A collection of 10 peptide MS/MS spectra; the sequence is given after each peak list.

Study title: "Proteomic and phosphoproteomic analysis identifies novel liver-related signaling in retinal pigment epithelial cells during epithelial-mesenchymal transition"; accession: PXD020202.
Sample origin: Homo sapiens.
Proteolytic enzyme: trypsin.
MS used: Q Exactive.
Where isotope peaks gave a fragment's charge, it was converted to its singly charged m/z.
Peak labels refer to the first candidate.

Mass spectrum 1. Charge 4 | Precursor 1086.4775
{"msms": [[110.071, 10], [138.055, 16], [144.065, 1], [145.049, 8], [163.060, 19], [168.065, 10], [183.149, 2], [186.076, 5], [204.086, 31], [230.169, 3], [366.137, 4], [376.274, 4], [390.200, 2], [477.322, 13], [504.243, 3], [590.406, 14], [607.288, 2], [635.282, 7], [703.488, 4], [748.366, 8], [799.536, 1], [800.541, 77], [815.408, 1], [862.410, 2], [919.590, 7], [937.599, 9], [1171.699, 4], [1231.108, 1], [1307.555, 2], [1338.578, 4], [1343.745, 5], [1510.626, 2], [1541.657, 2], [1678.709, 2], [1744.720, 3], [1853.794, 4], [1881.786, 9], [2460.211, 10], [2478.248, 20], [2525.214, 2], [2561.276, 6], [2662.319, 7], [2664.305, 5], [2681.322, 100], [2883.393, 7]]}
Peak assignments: 376.274 (y_1 +K[TMT6plex]); 477.322 (y_2 +T); 590.406 (y_3 +I); 703.488 (y_4 +L); 800.541 (y_5 +P); 937.599 (y_6 +H); 1171.699 (y_8 +SF); 1343.745 (y_10 +GD); 390.200 (b_1 +[TMT6plex]-C[Carbamidomethyl]); 504.243 (b_2 +N); 635.282 (b_3 +M); 748.366 (b_4 +I); 862.410 (b_5 +N); 1307.555 (b_10); 1541.657 (b_12 +SF); 1678.709 (b_13 +H); 919.590 (y_6-H2O); 607.288 (a_3); 138.055 (oxonium HexNAc fragment); 144.065 (oxonium HexNAc fragment); 168.065 (oxonium HexNAc-2H2O); 186.076 (oxonium HexNAc-H2O); 204.086 (oxonium HexNAc); 366.137 (oxonium HexHexNAc); 2478.248 (Y0); 2681.322 (Y1); 110.071 (Imm-H); 230.169 (tag ion)
Match: [TMT6plex]-C[Carbamidomethyl]NMIN[Glycan:HexNAc2Hex9]GTDGDSFHPLITK[TMT6plex], high, 90%
Modified residues: a TMT 6/10/11-plex tag on the N-terminus, carbamidomethylation on C1, an N-glycan of composition HexNAc2Hex9 on N5 and a TMT 6/10/11-plex tag on K18
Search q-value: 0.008

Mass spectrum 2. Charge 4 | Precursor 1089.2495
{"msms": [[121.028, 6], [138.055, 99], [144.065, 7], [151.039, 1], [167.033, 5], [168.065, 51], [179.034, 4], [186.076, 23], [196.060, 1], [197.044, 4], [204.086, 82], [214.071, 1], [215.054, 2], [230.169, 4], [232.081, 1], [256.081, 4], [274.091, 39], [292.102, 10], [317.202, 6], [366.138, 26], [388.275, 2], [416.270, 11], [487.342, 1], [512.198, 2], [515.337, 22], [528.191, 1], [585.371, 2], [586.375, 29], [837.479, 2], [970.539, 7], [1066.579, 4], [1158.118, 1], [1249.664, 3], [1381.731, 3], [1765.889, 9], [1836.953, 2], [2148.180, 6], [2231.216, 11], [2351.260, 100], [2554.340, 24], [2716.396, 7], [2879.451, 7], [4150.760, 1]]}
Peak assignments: 837.479 (y_7); 317.202 (b_1 +[TMT6plex]-S); 416.270 (b_2 +V); 515.337 (b_3 +V); 586.375 (b_4 +A); 970.539 (b_8); 1066.579 (b_10-H2O); 388.275 (a_2); 487.342 (a_3); 138.055 (oxonium HexNAc fragment); 144.065 (oxonium HexNAc fragment); 168.065 (oxonium HexNAc-2H2O); 186.076 (oxonium HexNAc-H2O); 204.086 (oxonium HexNAc); 274.091 (oxonium NeuAc-H2O); 292.102 (oxonium NeuAc); 366.138 (oxonium HexHexNAc); 512.198 (oxonium HexHexNAcFuc); 528.191 (oxonium Hex2HexNAc); 2148.180 (Y0); 2351.260 (Y1); 2554.340 (Y2); 2716.396 (Y3); 230.169 (tag ion)
Match: [TMT6plex]-SVVAPATDGGLNLTSTFLR with an N-glycan of about 2206 Da, composition not settled, high, 90%

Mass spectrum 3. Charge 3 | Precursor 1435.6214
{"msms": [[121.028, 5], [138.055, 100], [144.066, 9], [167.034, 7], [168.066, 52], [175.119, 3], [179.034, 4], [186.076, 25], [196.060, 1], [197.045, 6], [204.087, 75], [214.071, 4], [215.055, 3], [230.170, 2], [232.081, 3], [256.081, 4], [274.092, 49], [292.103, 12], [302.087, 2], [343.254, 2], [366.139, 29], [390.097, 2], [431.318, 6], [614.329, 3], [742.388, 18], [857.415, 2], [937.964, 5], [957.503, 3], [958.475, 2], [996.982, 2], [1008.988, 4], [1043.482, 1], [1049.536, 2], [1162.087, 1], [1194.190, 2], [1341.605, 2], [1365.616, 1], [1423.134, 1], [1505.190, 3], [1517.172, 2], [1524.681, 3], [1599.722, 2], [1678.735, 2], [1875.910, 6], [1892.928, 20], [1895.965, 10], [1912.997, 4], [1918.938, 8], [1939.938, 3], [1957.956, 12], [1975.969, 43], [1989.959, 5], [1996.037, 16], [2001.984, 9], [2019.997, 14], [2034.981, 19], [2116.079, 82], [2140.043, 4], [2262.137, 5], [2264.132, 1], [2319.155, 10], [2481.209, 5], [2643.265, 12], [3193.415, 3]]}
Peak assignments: 175.119 (y_1 +R); 614.329 (y_4 +YYL); 742.388 (y_5 +Q); 857.415 (y_6 +D); 1043.482 (y_8 +GE); 343.254 (b_1 +[TMT6plex]-L); 138.055 (oxonium HexNAc fragment); 144.066 (oxonium HexNAc fragment); 168.066 (oxonium HexNAc-2H2O); 186.076 (oxonium HexNAc-H2O); 204.087 (oxonium HexNAc); 274.092 (oxonium NeuAc-H2O); 292.103 (oxonium NeuAc); 366.139 (oxonium HexHexNAc); 1912.997 (Y0); 2116.079 (Y1); 2262.137 (Y1+Fuc); 2319.155 (Y2); 2481.209 (Y3); 2643.265 (Y4); 230.170 (tag ion)
Match: [TMT6plex]-LAN[Glycan:HexNAc5Hex4Fuc1NeuAc2]LTQGEDQYYLR, high, 90%
Modified residues: a TMT 6/10/11-plex tag on the N-terminus and an N-glycan of composition HexNAc5Hex4Fuc1NeuAc2 on N3
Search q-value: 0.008

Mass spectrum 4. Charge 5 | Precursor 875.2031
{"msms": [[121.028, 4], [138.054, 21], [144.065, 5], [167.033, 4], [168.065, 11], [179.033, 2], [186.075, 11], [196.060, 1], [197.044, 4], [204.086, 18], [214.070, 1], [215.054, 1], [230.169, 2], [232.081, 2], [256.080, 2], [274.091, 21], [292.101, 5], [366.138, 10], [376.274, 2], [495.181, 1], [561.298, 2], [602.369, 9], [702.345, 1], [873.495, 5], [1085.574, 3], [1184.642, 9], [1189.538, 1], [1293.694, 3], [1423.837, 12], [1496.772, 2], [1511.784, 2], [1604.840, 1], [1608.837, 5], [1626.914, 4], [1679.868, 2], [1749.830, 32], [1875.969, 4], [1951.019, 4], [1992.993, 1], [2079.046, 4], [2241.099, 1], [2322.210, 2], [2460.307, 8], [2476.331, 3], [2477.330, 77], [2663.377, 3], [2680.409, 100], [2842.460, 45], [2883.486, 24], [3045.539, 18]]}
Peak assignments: 376.274 (y_1 +K[TMT6plex]); 602.369 (y_3 +PE); 873.495 (y_5 +RD); 1085.574 (y_7 +PD); 1184.642 (y_8 +V); 1511.784 (y_11 +PTE); 1608.837 (y_12 +P); 1679.868 (y_13 +A); 1992.993 (y_16 +PSE); 1293.694 (b_10); 1604.840 (b_13 +VPD); 1875.969 (b_15 +RD); 138.054 (oxonium HexNAc fragment); 144.065 (oxonium HexNAc fragment); 168.065 (oxonium HexNAc-2H2O); 186.075 (oxonium HexNAc-H2O); 204.086 (oxonium HexNAc); 274.091 (oxonium NeuAc-H2O); 292.101 (oxonium NeuAc); 366.138 (oxonium HexHexNAc); 2477.330 (Y0); 2680.409 (Y1); 230.169 (tag ion)
Match: [TMT6plex]-RVPSEAPPTEVPDRDPEK[TMT6plex] plus O-linked sugar of composition HexNAc2Hex2NeuAc4 (+1894.646 Da), site not determined, high, 90%

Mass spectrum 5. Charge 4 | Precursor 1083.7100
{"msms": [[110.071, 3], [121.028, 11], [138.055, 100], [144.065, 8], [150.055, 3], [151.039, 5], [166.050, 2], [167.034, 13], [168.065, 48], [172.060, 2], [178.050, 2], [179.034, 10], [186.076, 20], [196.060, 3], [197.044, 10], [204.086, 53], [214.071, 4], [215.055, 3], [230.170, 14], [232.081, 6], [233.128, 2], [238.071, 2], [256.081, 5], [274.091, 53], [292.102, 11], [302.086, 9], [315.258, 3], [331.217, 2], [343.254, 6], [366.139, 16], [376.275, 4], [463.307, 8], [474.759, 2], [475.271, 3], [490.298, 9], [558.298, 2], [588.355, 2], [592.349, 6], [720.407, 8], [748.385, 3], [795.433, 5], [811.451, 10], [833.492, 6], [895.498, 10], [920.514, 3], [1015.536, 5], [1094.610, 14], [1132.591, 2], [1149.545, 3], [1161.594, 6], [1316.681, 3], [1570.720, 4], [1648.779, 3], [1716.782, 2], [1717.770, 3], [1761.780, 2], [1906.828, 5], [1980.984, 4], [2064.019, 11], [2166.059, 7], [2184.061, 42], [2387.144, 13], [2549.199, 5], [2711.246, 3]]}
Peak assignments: 490.298 (y_4); 331.217 (b_1 +[TMT6plex]-T); 475.271 (b_3 +GS); 588.355 (b_4 +I); 748.385 (b_5 +C[Carbamidomethyl]); 1149.545 (b_9); 138.055 (oxonium HexNAc fragment); 144.065 (oxonium HexNAc fragment); 168.065 (oxonium HexNAc-2H2O); 186.076 (oxonium HexNAc-H2O); 204.086 (oxonium HexNAc); 274.091 (oxonium NeuAc-H2O); 292.102 (oxonium NeuAc); 366.139 (oxonium HexHexNAc); 1980.984 (Y0); 2184.061 (Y1); 2387.144 (Y2); 2549.199 (Y3); 2711.246 (Y4); 230.170 (tag ion)
Match: [TMT6plex]-TGSIC[Carbamidomethyl]ASENIN[Glycan:HexNAc4Hex5Fuc1NeuAc2]DTLTR, high, 90%
Modified residues: a TMT 6/10/11-plex tag on the N-terminus, carbamidomethylation on C5 and an N-glycan of composition HexNAc4Hex5Fuc1NeuAc2 on N11
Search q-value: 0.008

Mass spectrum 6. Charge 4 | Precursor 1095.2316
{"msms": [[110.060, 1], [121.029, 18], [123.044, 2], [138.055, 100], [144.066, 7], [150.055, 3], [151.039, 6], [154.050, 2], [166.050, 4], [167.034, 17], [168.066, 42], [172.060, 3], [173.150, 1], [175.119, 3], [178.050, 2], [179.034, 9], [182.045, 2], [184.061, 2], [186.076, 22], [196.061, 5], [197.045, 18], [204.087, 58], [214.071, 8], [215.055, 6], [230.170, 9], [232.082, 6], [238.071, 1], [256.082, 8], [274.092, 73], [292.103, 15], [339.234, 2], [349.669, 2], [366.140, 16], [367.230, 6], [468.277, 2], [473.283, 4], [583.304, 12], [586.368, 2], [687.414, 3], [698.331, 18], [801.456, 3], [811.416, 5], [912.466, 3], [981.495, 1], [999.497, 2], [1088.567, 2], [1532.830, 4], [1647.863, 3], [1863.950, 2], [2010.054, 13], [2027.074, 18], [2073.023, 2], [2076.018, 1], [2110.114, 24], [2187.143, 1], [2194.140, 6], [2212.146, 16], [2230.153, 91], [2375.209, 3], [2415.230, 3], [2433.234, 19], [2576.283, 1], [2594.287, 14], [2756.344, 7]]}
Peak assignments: 175.119 (y_1 +R); 473.283 (y_4 +ANI); 586.368 (y_5 +L); 687.414 (y_6 +T); 801.456 (y_7 +N); 367.230 (b_1 +[TMT6plex]-H); 468.277 (b_2 +T); 583.304 (b_3 +D); 698.331 (b_4 +D); 349.669 (b_4 2+); 811.416 (b_5 +L); 912.466 (b_6 +T); 999.497 (b_7 +S); 339.234 (a_1); 138.055 (oxonium HexNAc fragment); 144.066 (oxonium HexNAc fragment); 168.066 (oxonium HexNAc-2H2O); 186.076 (oxonium HexNAc-H2O); 204.087 (oxonium HexNAc); 366.140 (oxonium HexHexNAc); 2027.074 (Y0); 2230.153 (Y1); 2433.234 (Y2); 230.170 (tag ion)
Match: [TMT6plex]-HTDDLTSLNNTLANIR, glycosylated (about 2351 Da of glycan, composition uncertain), high, 90%

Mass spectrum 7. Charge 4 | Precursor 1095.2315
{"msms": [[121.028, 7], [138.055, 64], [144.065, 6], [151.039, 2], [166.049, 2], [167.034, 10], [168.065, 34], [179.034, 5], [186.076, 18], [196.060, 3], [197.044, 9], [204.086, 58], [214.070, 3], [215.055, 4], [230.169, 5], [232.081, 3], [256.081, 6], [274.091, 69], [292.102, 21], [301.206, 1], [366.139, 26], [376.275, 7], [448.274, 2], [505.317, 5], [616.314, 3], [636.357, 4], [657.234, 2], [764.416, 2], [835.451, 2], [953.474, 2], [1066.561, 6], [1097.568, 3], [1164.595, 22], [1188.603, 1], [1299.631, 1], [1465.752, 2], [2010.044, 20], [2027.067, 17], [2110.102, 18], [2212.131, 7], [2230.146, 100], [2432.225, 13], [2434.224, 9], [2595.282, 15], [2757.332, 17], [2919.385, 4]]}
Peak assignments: 376.275 (y_1 +K[TMT6plex]); 505.317 (y_2 +E); 636.357 (y_3 +M); 764.416 (y_4 +Q); 835.451 (y_5 +A); 1164.595 (y_8 +PTM); 1465.752 (y_11 +STL); 301.206 (b_1 +[TMT6plex]-A); 448.274 (b_2 +F); 138.055 (oxonium HexNAc fragment); 144.065 (oxonium HexNAc fragment); 168.065 (oxonium HexNAc-2H2O); 186.076 (oxonium HexNAc-H2O); 204.086 (oxonium HexNAc); 274.091 (oxonium NeuAc-H2O); 292.102 (oxonium NeuAc); 366.139 (oxonium HexHexNAc); 657.234 (oxonium HexHexNAcNeuAc); 1188.603 (Y1+Fuc 2+); 2027.067 (Y0); 2230.146 (Y1); 2595.282 (Y3); 2757.332 (Y4); 2919.385 (Y5); 230.169 (tag ion)
Match: [TMT6plex]-AFN[Glycan:HexNAc4Hex5Fuc1NeuAc2]STLPTMAQMEK[TMT6plex], high, 90%
Modified residues: a TMT 6/10/11-plex tag on the N-terminus, an N-glycan of composition HexNAc4Hex5Fuc1NeuAc2 on N3 and a TMT 6/10/11-plex tag on K14
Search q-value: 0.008

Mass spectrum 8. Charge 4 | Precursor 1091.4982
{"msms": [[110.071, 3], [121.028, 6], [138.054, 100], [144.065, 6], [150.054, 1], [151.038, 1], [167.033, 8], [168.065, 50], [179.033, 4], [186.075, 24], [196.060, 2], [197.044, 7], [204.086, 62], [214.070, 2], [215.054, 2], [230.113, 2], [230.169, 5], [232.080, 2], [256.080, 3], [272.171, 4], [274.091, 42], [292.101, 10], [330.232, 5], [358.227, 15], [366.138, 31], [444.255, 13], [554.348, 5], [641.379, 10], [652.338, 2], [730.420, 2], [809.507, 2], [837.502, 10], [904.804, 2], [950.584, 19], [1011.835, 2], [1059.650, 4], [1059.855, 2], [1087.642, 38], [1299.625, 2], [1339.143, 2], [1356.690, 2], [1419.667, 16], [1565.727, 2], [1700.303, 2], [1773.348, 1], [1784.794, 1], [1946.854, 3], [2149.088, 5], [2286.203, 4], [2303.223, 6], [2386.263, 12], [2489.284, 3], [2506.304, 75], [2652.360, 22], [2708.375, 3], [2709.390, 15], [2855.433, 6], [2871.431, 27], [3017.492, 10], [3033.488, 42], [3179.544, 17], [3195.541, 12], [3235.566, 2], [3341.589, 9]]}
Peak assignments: 272.171 (y_2 +PR); 444.255 (y_4 +TA); 358.227 (b_1 +[TMT6plex]-Q); 554.348 (b_3 +PV); 641.379 (b_4 +S); 837.502 (b_6 +PV); 950.584 (b_7 +I); 1087.642 (b_8 +H); 330.232 (a_1); 809.507 (a_6); 1059.650 (a_8); 138.054 (oxonium HexNAc fragment); 144.065 (oxonium HexNAc fragment); 168.065 (oxonium HexNAc-2H2O); 186.075 (oxonium HexNAc-H2O); 204.086 (oxonium HexNAc); 274.091 (oxonium NeuAc-H2O); 292.101 (oxonium NeuAc); 366.138 (oxonium HexHexNAc); 1011.835 (Y4 3+); 2303.223 (Y0); 2506.304 (Y1); 2652.360 (Y1+Fuc); 2709.390 (Y2); 2855.433 (Y2+Fuc); 2871.431 (Y3); 3033.488 (Y4); 3195.541 (Y5); 110.071 (Imm-H); 230.169 (tag ion)
Match: [TMT6plex]-QPVSPVIHPPVSYN[Glycan:HexNAc4Hex5Fuc1NeuAc1]DTAPR, high, 90%
Modified residues: a TMT 6/10/11-plex tag on the N-terminus and an N-glycan of composition HexNAc4Hex5Fuc1NeuAc1 on N14
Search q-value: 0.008

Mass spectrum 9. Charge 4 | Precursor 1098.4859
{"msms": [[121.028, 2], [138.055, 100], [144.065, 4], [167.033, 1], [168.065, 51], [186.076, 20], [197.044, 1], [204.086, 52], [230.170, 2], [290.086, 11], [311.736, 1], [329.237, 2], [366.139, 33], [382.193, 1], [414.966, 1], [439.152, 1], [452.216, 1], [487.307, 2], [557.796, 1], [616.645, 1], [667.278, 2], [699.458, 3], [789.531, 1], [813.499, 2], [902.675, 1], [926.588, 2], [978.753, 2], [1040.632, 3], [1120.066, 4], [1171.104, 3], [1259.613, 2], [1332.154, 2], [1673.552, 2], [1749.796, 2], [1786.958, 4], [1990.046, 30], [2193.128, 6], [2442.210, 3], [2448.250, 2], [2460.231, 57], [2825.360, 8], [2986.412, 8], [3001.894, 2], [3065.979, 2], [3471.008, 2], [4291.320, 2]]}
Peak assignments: 667.278 (y_6); 329.237 (b_1 +[TMT6plex]-V); 487.307 (b_3 +AS); 699.458 (b_5 +VI); 813.499 (b_6 +N); 926.588 (b_7 +I); 1040.632 (b_8 +N); 138.055 (oxonium HexNAc fragment); 144.065 (oxonium HexNAc fragment); 168.065 (oxonium HexNAc-2H2O); 186.076 (oxonium HexNAc-H2O); 204.086 (oxonium HexNAc); 366.139 (oxonium HexHexNAc); 1332.154 (Y2 2+); 2460.231 (Y1); 2825.360 (Y3); 230.170 (tag ion)
Match: [TMT6plex]-VASVININPNTTHSTGSC[Carbamidomethyl]R plus an N-glycan near 2134 Da; its composition is open, high, 90%

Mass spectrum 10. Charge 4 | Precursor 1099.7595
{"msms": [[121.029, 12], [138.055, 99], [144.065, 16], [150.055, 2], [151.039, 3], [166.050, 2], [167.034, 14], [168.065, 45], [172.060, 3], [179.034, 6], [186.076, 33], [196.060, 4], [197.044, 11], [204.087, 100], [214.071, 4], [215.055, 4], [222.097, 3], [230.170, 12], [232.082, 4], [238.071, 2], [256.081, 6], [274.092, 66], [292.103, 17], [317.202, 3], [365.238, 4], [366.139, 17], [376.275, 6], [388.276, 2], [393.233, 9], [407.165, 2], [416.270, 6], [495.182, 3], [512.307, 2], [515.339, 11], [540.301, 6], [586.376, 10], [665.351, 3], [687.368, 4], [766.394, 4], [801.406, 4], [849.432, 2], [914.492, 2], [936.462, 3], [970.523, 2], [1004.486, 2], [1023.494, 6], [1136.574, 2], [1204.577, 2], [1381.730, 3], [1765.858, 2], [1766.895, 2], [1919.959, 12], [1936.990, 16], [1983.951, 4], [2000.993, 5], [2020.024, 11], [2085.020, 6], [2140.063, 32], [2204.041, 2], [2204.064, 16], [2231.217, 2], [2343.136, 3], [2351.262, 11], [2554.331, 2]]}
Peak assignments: 317.202 (b_1 +[TMT6plex]-S); 416.270 (b_2 +V); 515.339 (b_3 +V); 586.376 (b_4 +A); 388.276 (a_2); 138.055 (oxonium HexNAc fragment); 144.065 (oxonium HexNAc fragment); 168.065 (oxonium HexNAc-2H2O); 186.076 (oxonium HexNAc-H2O); 204.087 (oxonium HexNAc); 274.092 (oxonium NeuAc-H2O); 292.103 (oxonium NeuAc); 366.139 (oxonium HexHexNAc); 2351.262 (Y1); 2554.331 (Y2); 230.170 (tag ion)
Match: [TMT6plex]-SVVAPATDGGLN[Glycan:HexNAc5Hex4NeuAc2]LTSTFLR with an M+2 precursor, high, 90%
Modified residues: a TMT 6/10/11-plex tag on the N-terminus and an N-glycan of composition HexNAc5Hex4NeuAc2 on N12
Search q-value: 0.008